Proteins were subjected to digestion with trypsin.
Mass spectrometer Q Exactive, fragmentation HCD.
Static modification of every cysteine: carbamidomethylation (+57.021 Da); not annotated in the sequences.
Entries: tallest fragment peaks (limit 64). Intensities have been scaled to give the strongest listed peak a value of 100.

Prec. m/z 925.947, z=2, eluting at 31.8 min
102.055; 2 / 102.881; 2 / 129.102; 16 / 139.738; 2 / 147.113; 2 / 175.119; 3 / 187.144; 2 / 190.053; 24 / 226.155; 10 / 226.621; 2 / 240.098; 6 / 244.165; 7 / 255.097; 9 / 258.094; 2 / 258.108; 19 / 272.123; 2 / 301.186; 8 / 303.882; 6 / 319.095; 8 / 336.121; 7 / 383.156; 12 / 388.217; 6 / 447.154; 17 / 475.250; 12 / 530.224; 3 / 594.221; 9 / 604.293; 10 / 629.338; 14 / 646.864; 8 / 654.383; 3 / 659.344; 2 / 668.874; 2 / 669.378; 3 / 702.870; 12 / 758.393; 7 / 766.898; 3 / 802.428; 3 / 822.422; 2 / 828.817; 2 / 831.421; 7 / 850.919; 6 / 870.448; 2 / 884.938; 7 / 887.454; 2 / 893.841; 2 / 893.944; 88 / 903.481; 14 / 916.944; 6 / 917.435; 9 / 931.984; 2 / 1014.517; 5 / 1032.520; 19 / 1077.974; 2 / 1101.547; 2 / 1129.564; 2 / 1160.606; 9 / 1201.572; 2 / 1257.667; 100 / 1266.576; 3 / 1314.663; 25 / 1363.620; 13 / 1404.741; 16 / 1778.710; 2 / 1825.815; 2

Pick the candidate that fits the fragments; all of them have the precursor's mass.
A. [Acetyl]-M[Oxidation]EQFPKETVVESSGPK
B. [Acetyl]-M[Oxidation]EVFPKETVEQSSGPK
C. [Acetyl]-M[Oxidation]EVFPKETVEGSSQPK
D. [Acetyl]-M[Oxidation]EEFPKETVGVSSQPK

A
b and y ions matched to peaks: 20 for A, 9 for B, 6 for C and 6 for D.

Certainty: 0.99
Ion assignments: y12 at 1257.67 | precursor-CH4SO++ at 893.94 | b1 at 190.05 | y10 at 1032.52 | internal EQ at 258.11 | b3 at 447.15 | y13 at 1404.74 | y1-H2O at 129.10 | y12++ at 629.34 | y9 at 903.48 | y13++ at 702.87 | b3-CH4SO at 383.16 | y5 at 475.25 | y2-H2O at 226.16 | y6 at 604.29 | precursor-NH3++ at 917.44 | y11 at 1160.61 | b4 at 594.22 | b2-CH4SO at 255.10 | y3 at 301.19 | b2 at 319.10 | y2 at 244.17 | y15++ at 831.42 | y14-NH3++ at 758.39 | precursor-H2O++ at 916.94 | internal EQ-H2O at 240.10 | y4 at 388.22 | y10-H2O at 1014.52 | y8 at 802.43 | internal PKETVV at 654.38 | y14++ at 766.90 | b4-CH4SO at 530.22 | y1 at 147.11 | imm. E at 102.06 | y15-H2O++ at 822.42